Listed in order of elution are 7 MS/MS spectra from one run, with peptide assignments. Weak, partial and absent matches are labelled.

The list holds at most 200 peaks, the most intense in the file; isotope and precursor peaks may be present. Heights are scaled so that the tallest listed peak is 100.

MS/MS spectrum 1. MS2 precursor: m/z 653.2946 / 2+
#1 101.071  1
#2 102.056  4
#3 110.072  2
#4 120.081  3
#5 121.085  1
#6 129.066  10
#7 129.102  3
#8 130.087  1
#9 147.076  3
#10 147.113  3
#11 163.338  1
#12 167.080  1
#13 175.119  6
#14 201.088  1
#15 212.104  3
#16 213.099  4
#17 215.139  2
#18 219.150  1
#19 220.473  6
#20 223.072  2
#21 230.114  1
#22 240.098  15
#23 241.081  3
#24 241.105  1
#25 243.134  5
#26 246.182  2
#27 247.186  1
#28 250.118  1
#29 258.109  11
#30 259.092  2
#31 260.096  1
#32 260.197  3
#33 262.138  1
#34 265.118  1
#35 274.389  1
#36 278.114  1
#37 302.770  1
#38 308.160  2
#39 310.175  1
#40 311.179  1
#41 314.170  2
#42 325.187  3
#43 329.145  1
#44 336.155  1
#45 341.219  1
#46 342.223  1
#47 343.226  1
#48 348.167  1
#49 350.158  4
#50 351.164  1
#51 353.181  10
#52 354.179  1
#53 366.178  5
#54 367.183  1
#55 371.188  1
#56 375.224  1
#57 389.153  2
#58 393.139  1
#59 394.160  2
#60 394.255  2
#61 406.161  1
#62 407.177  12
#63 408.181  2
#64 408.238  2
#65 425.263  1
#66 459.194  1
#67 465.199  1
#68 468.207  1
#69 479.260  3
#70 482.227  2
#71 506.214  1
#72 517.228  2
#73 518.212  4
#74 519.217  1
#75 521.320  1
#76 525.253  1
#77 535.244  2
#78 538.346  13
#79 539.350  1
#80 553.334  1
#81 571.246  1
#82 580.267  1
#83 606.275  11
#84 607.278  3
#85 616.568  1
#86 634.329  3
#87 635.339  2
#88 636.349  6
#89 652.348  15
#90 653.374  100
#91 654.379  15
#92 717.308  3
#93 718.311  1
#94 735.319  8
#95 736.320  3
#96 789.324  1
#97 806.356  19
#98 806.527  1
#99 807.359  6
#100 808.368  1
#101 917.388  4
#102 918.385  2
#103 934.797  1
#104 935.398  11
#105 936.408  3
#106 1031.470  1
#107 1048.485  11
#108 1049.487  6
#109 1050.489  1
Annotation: 101.07 [immonium Q] | 102.06 [a1] | 110.07 [immonium H] | 201.09 [int(EA)] | 213.10 [y1] | 215.14 [int(LE-CO)] | 230.11 [a2] | 240.10 [b2-H2O] | 241.08 [b2-NH3] | 243.13 [int(LE)] | 258.11 [b2] | 314.17 [int(LEA)] | 329.15 [int(EAQ)] | 350.16 [y2] | 351.16 [y2+i] | 353.18 [b3-H2O] | 407.18 [y3] | 408.18 [y3+i] | 459.19 [y8-H2O^2] | 468.21 [y8^2] | 482.23 [b4-H2O] | 517.23 [y4-H2O] | 518.21 [y4-NH3] | 519.22 [y4-NH3+i] | 535.24 [y4] | 580.27 [y10-NH3^2] | 606.28 [y5] | 607.28 [y5+i] | 717.31 [y6-H2O] | 718.31 [y6-H2O+i] | 735.32 [y6] | 736.32 [y6+i] | 789.32 [y7-NH3] | 806.36 [y7] | 807.36 [y7+i] | 808.37 [y7+2i] | 917.39 [y8-H2O] | 918.39 [y8-H2O+i] | 935.40 [y8] | 936.41 [y8+i] | 1048.49 [y9] | 1049.49 [y9+i] | 1050.49 [y9+2i]
First choice: EQLEAEAQGHH(cam)
Reliability: 75%
Other candidates: something unlisted [25%]

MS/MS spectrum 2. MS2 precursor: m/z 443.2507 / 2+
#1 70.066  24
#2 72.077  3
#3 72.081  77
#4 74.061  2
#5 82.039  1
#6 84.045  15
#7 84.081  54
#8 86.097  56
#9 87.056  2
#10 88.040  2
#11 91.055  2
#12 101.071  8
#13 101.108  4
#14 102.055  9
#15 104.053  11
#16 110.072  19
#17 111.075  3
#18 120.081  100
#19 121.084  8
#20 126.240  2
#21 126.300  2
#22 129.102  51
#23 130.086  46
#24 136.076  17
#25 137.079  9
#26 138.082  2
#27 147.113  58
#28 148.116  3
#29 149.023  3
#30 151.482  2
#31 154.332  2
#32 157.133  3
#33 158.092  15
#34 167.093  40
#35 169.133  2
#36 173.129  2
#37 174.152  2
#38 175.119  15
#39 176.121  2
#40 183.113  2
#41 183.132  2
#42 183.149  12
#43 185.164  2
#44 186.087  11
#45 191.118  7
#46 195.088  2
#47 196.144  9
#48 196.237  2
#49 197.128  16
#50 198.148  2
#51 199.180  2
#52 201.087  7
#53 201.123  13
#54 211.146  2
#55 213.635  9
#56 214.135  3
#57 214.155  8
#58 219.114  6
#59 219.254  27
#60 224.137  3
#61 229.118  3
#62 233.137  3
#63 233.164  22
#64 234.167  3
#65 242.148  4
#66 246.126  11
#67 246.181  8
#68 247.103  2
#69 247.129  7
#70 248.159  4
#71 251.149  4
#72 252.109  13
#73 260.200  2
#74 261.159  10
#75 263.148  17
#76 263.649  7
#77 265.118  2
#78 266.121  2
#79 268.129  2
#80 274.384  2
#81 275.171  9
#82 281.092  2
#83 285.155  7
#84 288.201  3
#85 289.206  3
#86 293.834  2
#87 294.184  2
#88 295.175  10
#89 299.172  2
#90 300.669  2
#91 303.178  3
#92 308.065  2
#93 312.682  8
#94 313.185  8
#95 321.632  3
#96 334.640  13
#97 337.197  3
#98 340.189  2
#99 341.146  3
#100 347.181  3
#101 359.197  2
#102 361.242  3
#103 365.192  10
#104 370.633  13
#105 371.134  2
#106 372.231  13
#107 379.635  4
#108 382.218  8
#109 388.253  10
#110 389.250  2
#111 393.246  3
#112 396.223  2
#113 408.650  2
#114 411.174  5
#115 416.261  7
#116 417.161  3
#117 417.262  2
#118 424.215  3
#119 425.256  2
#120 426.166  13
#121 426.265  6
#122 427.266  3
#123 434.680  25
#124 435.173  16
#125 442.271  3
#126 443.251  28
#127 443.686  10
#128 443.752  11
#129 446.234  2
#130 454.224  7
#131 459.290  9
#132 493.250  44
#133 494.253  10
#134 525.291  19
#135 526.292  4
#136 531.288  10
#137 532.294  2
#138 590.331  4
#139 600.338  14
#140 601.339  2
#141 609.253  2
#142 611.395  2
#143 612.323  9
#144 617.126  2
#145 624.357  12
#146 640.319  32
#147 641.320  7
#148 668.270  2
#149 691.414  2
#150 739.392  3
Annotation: 72.08 [immonium V] | 84.05 [immonium Q-NH3] | 84.08 [immonium K-NH3] | 86.10 [immonium L/I] | 101.07 [immonium Q] | 101.11 [immonium K] | 110.07 [immonium H] | 111.08 [immonium H+i] | 120.08 [immonium F] | 121.08 [immonium F+i] | 129.10 [y1-H2O] | 130.09 [y1-NH3] | 147.11 [y1] | 148.12 [y1+i] | 167.09 [a1] | 214.16 [int(IQ-CO)] | 242.15 [int(IQ)] | 246.18 [y2] | 252.11 [b2] | 261.16 [y4^2] | 299.17 [int(GIQ)] | 337.20 [a3] | 347.18 [b3-H2O] | 365.19 [b3] | 393.25 [y3] | 443.25 [parent^2] | 443.75 [parent^2+i] | 493.25 [b4] | 494.25 [b4+i] | 612.32 [a5] | 640.32 [b5] | 641.32 [b5+i] | 691.41 [y6] | 739.39 [b6]
First choice: H(cam)GIQFVK
Reliability: 70%
Other candidates: (cam)-HGIQFVK [20%]
The doubt is over which residue is modified.
Taxon: Drosophila melanogaster

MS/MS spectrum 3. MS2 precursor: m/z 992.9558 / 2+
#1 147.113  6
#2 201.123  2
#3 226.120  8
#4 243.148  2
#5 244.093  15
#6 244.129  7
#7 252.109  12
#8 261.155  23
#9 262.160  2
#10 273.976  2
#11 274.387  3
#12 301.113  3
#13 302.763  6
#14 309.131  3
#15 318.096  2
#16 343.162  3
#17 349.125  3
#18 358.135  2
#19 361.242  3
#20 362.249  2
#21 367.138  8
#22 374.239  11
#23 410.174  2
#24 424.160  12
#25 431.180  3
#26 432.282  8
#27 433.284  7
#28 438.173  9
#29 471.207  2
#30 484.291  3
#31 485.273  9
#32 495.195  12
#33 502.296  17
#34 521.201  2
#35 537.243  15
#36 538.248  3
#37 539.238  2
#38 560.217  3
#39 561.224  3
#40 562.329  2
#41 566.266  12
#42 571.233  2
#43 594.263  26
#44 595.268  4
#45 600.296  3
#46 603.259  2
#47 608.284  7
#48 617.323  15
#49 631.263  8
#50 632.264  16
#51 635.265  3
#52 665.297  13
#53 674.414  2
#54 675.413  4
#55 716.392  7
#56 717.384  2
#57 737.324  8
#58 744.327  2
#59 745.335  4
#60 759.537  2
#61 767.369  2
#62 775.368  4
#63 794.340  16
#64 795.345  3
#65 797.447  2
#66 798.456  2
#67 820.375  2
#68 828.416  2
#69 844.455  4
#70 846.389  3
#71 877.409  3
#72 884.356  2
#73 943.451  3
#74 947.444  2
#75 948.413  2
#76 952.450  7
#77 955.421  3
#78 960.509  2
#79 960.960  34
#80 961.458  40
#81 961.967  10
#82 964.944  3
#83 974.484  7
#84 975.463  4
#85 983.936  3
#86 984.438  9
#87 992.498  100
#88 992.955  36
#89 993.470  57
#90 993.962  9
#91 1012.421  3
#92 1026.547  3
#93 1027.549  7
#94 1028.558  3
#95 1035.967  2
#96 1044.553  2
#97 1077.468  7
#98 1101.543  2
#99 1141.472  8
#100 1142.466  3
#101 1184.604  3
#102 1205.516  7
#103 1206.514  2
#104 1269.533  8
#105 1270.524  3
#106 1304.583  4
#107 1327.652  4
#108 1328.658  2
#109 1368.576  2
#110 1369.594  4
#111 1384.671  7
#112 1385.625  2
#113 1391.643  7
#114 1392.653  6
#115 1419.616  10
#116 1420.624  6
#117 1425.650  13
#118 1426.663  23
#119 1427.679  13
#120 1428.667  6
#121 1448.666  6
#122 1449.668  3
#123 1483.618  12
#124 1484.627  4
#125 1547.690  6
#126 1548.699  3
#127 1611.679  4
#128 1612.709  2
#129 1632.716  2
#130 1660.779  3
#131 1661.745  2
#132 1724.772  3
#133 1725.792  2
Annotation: 147.11 [y1] | 243.15 [y2-H2O] | 244.13 [y2-NH3] | 252.11 [b2] | 261.16 [y2] | 262.16 [y2+i] | 301.11 [int(NDA)] | 343.16 [int(QVD)] | 349.13 [b3-H2O] | 367.14 [b3] | 374.24 [y3] | 438.17 [b4] | 484.29 [y4-H2O] | 485.27 [y4-NH3] | 502.30 [y4] | 537.24 [b5] | 538.25 [b5+i] | 571.23 [b10^2] | 600.30 [y5-NH3] | 608.28 [b6] | 617.32 [y5] | 635.27 [b11^2] | 716.39 [y6] | 794.34 [b7] | 795.35 [b7+i] | 844.46 [y7] | 948.41 [b9-CH4SO] | 960.96 [parent-CH4SO^2] | 961.46 [parent-CH4SO^2+i] | 961.97 [parent-CH4SO^2+2i] | 983.94 [parent-H2O^2] | 984.44 [parent-NH3^2] | 992.96 [parent^2] | 1012.42 [b9] | 1044.55 [y9] | 1077.47 [b10-CH4SO] | 1141.47 [b10] | 1142.47 [b10+i] | 1205.52 [b11-CH4SO] | 1206.51 [b11-CH4SO+i] | 1269.53 [b11] | 1304.58 [b12-CH4SO] | 1368.58 [b12] | 1384.67 [y12-CH4SO] | 1419.62 [b13-CH4SO] | 1420.62 [b13-CH4SO+i] | 1448.67 [y12] | 1449.67 [y12+i] | 1483.62 [b13] | 1484.63 [b13+i] | 1611.68 [b14] | 1724.77 [b15]
First choice: HNDAVAE(cam)M(ox)AEQVDQLNK
Reliability: 35%
Other candidates: HNDAVAEM(ox)AE(cam)QVDQLNK [20%]; H(cam)NDAVAEM(ox)AEQVDQLNK [10%]; something unlisted [35%]
The doubt is over which residue is modified.

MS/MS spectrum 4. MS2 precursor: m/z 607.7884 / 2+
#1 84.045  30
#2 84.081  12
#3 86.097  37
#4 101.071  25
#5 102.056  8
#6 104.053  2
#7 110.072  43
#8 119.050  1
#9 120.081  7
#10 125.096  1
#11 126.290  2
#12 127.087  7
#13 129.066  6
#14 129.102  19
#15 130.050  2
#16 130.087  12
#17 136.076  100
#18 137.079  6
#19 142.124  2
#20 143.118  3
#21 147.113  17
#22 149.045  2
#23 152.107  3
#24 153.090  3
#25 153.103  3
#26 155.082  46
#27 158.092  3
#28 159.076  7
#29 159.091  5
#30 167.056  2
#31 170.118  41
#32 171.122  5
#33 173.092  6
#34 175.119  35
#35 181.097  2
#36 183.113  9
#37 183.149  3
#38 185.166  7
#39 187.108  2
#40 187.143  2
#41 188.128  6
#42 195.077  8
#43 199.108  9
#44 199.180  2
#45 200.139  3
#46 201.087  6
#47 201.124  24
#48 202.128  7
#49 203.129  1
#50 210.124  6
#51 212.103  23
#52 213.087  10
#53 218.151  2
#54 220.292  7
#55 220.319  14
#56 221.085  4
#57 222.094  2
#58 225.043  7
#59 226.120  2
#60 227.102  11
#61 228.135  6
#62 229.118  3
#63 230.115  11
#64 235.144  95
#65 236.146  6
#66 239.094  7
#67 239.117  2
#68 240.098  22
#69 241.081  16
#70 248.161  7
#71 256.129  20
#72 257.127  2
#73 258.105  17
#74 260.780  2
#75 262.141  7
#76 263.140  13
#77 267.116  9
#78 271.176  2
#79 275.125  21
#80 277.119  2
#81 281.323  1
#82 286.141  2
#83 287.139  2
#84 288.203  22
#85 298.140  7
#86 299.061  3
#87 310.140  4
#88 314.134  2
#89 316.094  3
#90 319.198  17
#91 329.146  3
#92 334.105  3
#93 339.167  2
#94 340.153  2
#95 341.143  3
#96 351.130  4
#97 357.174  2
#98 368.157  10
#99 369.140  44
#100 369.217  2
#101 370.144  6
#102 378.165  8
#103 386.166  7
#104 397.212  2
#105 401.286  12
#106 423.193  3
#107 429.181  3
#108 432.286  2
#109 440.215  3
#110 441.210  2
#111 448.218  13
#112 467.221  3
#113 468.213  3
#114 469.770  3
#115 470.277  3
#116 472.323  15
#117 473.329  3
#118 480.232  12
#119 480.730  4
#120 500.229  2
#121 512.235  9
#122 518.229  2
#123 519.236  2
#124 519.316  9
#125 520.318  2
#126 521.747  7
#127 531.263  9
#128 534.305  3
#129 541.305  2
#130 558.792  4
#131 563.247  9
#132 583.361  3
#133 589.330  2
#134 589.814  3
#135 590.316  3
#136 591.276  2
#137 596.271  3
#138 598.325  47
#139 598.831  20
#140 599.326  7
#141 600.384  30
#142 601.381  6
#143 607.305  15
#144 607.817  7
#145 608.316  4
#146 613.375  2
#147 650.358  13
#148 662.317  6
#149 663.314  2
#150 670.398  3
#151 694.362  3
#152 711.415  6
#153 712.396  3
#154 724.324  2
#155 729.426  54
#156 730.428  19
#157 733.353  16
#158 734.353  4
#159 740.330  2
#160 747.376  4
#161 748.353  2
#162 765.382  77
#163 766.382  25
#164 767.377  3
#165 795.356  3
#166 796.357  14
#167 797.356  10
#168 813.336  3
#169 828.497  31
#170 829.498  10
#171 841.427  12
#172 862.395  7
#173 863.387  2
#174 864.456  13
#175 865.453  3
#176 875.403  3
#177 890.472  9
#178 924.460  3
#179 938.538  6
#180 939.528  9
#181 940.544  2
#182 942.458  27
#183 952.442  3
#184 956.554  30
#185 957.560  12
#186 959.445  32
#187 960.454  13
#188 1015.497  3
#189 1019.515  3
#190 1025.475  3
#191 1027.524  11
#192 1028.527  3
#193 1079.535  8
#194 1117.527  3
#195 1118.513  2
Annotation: 84.05 [immonium E-H2O] | 84.08 [immonium K-NH3] | 102.06 [immonium E] | 127.09 [a2] | 129.10 [y1-H2O] | 130.09 [y1-NH3] | 147.11 [y1] | 155.08 [b2] | 159.09 [immonium W] | 228.14 [a3] | 256.13 [b3] | 262.14 [y2] | 423.19 [y7-NH3^2] | 448.22 [y3] | 480.23 [y8^2] | 480.73 [y8^2+i] | 521.75 [y9-H2O^2] | 563.25 [y4] | 662.32 [y5] | 733.35 [y6] | 734.35 [y6+i] | 862.40 [y7] | 959.45 [y8] | 960.45 [y8+i] | 1117.53 [y10]
First choice: PGTPEAVDWDK
Reliability: 90%
PTMs: none | Taxon: Drosophila melanogaster | Order not shown by the fragments: none

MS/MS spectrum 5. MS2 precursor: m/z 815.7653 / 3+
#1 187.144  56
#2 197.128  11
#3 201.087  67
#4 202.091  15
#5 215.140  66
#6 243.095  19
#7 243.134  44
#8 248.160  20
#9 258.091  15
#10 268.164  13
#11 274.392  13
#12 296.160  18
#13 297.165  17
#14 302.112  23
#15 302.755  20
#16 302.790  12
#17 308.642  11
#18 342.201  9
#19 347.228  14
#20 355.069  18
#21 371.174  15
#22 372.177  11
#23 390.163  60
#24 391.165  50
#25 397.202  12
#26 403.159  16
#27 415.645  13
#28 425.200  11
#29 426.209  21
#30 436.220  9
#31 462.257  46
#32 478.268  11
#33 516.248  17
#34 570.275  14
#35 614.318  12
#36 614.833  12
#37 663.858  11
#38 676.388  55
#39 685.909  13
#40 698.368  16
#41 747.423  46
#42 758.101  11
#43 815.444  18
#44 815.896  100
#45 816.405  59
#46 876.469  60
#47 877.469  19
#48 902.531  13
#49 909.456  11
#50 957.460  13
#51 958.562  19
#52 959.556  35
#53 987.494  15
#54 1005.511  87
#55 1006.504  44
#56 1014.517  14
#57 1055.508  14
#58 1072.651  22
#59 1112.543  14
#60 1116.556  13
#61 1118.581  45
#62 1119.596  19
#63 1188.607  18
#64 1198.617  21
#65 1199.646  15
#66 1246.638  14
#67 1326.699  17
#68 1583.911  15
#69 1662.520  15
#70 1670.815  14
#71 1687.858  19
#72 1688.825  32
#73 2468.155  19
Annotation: 187.14 [a2] | 197.13 [b2-H2O] | 201.09 [int(EA)] | 202.09 [int(EA)+i] | 215.14 [b2] | 243.13 [int(IE)] | 248.16 [y2] | 258.09 [int(PC(cam))] | 302.11 [int(WD)] | 347.23 [y3] | 371.17 [int(PC(cam)L)] | 372.18 [int(IEE)] | 403.16 [int(TWD)] | 462.26 [y4] | 516.25 [b4] | 570.28 [int(PC(cam)LAQ)] | 614.83 [y11-H2O^2] | 663.86 [b11^2] | 676.39 [y6] | 747.42 [y7] | 876.47 [y8] | 877.47 [y8+i] | 987.49 [y9-H2O] | 1005.51 [y9] | 1014.52 [b8] | 1118.58 [y10] | 1198.62 [b10] | 1246.64 [y11] | 1326.70 [b11] | 1670.82 [y15-NH3] | 1687.86 [y15]
First choice: LTWDLKPC(cam)LAQIEEATIDVTK with an M+1 precursor
Reliability: 99%
PTMs: carbamidomethylation on C8 | Taxon: Drosophila melanogaster | Order not shown by the fragments: L1-T2, W3-D4, L5-K6, P7-C8, L9-A10, T16-I17, T20-K21

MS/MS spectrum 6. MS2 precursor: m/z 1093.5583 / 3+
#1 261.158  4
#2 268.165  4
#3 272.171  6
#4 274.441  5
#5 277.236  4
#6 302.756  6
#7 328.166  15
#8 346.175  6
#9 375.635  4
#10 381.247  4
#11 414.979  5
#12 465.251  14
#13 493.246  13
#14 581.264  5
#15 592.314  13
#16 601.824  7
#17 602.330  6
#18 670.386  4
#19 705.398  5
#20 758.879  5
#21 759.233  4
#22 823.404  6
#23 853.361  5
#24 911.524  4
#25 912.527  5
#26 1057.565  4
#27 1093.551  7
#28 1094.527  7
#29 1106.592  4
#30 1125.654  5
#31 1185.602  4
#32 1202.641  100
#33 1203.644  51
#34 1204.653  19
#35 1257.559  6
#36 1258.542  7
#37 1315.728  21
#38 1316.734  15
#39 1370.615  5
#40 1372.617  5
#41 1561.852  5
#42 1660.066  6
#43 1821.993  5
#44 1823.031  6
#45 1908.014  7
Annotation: 261.16 [b2] | 268.17 [int(LPG)] | 328.17 [int(PTF-H2O)] | 346.18 [int(PTF)] | 381.25 [int(LPGL)] | 493.25 [int(PTFF)] | 581.26 [y5] | 592.31 [int(PTFFV)] | 601.82 [y11^2] | 602.33 [y11^2+i] | 705.40 [int(PTFFVL)] | 853.36 [b7] | 1185.60 [y11-NH3] | 1202.64 [y11] | 1203.64 [y11+i] | 1204.65 [y11+2i] | 1257.56 [b11] | 1315.73 [y12] | 1316.73 [y12+i] | 1370.62 [b12] | 1561.85 [y14]
First choice: FLYENDADFAAIPTFFVLPGLLLQMSTDK with an M+2 precursor
Reliability: 90%
PTMs: none | Taxon: Drosophila melanogaster | Order not shown by the fragments: F1-L2, Y3-A7, D8-A11, P13-F15, F16-V17, P19-Q24, M25-K29

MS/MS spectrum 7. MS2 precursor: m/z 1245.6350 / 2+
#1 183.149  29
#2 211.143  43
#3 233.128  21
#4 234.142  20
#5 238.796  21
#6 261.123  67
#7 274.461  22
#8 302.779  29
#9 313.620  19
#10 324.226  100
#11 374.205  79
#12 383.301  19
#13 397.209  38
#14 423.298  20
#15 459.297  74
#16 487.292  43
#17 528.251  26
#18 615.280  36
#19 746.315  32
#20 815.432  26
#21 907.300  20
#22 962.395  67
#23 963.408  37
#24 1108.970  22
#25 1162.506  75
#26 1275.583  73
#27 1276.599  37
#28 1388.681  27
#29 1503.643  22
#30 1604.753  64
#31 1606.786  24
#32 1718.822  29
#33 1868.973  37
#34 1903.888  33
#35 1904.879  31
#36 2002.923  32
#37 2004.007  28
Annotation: 183.15 [int(PL-CO)] | 211.14 [int(PL)] | 233.13 [a2] | 234.14 [y2] | 261.12 [b2] | 324.23 [int(PLL)] | 374.21 [b3] | 397.21 [y3] | 423.30 [int(PLLV)] | 459.30 [a4] | 487.29 [b4] | 528.25 [y4] | 615.28 [y5] | 746.32 [y6] | 962.40 [y8] | 1162.51 [y10] | 1275.58 [y11] | 1388.68 [y12] | 1604.75 [y14] | 1903.89 [y17] | 1904.88 [y17+i]
First choice: YPLLVDALTDILSITDMSMYSK with an M+1 precursor
Reliability: 99%
PTMs: none | Taxon: Drosophila melanogaster | Order not shown by the fragments: Y1-P2, D6-L8, T9-D10, S13-I14, T15-D16, S21-K22

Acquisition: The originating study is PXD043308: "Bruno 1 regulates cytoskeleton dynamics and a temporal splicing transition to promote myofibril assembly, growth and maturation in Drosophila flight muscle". Material from Drosophila melanogaster was analysed. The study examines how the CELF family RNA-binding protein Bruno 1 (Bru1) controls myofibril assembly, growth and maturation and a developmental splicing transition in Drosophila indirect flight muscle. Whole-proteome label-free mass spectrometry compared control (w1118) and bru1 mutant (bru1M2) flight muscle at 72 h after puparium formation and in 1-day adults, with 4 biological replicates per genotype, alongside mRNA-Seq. Recorded for this sample: material: flight muscle. Protease used: trypsin. Acquisition details: instrument Q Exactive HF, fragmentation HCD.